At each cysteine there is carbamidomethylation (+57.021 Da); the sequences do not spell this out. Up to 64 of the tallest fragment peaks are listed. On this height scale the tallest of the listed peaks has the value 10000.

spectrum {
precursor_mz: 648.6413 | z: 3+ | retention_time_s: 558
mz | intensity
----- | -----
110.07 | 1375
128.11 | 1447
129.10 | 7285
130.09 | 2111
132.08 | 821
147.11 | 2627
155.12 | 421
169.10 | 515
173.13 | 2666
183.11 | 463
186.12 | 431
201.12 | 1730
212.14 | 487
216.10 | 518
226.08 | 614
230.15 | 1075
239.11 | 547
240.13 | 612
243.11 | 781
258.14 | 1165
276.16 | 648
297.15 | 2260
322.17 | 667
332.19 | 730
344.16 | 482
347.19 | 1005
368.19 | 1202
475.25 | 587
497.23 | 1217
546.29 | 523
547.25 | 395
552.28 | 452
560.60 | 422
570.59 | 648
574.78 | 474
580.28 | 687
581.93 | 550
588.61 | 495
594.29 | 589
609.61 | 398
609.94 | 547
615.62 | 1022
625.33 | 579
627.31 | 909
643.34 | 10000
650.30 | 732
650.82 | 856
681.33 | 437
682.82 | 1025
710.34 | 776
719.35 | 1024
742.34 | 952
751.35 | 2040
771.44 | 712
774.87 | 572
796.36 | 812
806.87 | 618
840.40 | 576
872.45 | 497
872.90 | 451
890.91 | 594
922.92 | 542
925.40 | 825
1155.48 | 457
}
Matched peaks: 147.11 is y1, 276.16 is y2, 347.19 is y3, 475.25 is y4, 546.29 is y5, 643.34 is y6, 322.17 is y6²⁺, 771.44 is y7, 574.78 is y10²⁺, 682.82 is y12²⁺, 751.35 is y13²⁺, 581.93 is y15³⁺, 922.92 is y16²⁺, 615.62 is y16³⁺, 201.12 is b2, 580.28 is b5, 681.33 is b6, 796.36 is b7, 925.40 is b8, 129.10 is y1-H2O, 130.09 is y1-NH3, 258.14 is y2-H2O, 625.33 is y6-H2O, 650.82 is y12-CH4SO²⁺, 719.35 is y13-CH4SO²⁺, 742.34 is y13-H2O²⁺, 806.87 is y14-NH3²⁺, 183.11 is b2-H2O, 297.15 is b3-H2O, 1155.48 is b10-H2O, 173.13 is a2, 627.31 is precursor-CH4SO³⁺, 169.10 is int PA, 212.14 is int TK-H2O, 216.10 is int TN, 230.15 is int TK, 239.11 is int HT, 243.11 is int NQ, 344.16 is int TNQ, 368.19 is int PAQA, 497.23 is int PAQAE, 110.07 is Imm-H
Peptide: VTNQHTDEM(ox)TKPAQAEK
Confidence in the match: 0.99
Modified residues: oxidation on M9
Calculated mass: 1942.9055 Da
Error: -1.7 ppm
Matched intensity: 81%
Cleavages seen: 14 of 16
Measured neutral mass: 1942.902 Da
Order taken from the database: N3-Q4, M9-T10

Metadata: Digested with trypsin. Precursors were fragmented using HCD; instrument: Q Exactive.